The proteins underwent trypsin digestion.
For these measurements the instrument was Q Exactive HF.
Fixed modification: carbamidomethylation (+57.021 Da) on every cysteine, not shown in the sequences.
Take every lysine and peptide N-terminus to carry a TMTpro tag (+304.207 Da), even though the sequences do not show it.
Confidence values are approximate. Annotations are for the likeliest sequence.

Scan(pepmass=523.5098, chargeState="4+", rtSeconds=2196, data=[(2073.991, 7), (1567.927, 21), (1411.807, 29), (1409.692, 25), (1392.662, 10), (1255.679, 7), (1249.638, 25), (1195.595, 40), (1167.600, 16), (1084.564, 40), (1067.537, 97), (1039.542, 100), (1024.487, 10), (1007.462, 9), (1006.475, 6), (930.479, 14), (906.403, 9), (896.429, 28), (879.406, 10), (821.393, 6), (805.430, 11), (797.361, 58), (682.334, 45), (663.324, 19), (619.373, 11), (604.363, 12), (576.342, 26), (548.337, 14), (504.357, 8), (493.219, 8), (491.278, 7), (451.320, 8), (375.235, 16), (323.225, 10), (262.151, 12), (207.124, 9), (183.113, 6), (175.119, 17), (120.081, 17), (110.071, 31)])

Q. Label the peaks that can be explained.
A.
175.119,y1
262.151,y2
375.235,y3
682.334,y5
797.361,y6
896.429,y7
1024.487,y8
576.342,b2
930.479,b5
1067.537,b6
1195.595,b7
1409.692,b9
879.406,y7-NH3
1006.475,y8-H2O
1007.462,y8-NH3
1392.662,b9-NH3
1039.542,a6
1167.600,a7
110.071,immonium H
120.081,immonium F

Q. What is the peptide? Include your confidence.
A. RDPCPHQVDCFLSR
Estimated confidence: confident